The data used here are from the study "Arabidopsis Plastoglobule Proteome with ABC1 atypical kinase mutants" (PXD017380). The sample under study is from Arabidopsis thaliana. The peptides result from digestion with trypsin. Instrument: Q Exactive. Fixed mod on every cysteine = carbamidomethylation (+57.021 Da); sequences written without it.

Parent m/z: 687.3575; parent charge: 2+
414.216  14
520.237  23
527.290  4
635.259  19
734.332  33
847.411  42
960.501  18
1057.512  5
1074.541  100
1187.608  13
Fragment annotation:
  520.237 y4
  635.259 y5 +D
  734.332 y6 +V
  847.411 y7 +L
  960.501 y8 +L
  1074.541 y9 +N
  1187.608 y10 +I
  414.216 b3 +WIN
  527.290 b4 +L
  1057.512 y9-17
Interpretation: WINLLVDQGCR
Probability correct: 99%
Other possibilities: none
Calculated monoisotopic mass: 1372.6922 Da
Intensity explained: 100%
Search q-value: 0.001
Neutral mass: 1372.700 Da
Order taken from the database: Q8-R11